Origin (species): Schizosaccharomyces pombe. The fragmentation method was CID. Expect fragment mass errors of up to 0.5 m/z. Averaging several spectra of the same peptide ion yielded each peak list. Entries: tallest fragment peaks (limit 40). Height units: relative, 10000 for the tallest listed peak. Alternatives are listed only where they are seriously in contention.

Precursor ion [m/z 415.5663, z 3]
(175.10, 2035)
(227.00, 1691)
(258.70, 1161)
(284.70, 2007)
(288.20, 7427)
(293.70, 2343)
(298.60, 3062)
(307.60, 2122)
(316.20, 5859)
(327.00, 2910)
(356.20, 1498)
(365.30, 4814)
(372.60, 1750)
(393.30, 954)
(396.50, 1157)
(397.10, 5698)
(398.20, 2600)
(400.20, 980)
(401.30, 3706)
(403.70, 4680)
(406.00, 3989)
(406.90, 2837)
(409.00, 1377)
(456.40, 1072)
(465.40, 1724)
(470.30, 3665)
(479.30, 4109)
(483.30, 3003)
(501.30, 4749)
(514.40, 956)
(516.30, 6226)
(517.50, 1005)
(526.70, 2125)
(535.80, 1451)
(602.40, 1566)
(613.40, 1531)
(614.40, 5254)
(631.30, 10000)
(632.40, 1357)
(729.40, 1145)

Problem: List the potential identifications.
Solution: KDGLSIDDLIR 99%

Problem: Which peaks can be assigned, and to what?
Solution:
| m/z | ion |
|---|---|
| 631.30 | y5 |
| 288.20 | y2 |
| 516.30 | y4 |
| 316.20 | y5^2 |
| 614.40 | b6 |
| 365.30 | b7^2 |
| 501.30 | b5 or y9^2 |
| 479.30 | b9^2 |
| 401.30 | y3 |
| 175.10 | y1 |
| 372.60 | y6^2 |
| 356.20 | b7-H2O^2 |
| 535.80 | b10^2 |
| 632.40 | y5 iso1 |
| 258.70 | y4^2 |
| 729.40 | b7 |

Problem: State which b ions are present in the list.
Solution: b6, b7, b9 and b10.

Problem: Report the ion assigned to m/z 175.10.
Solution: At m/z 175.10: y1, corresponding to the last residue (R), charge 1+.

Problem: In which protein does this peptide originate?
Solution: Inosine-5'-monophosphate dehydrogenase (gua1, O14344), residues 20 to 30.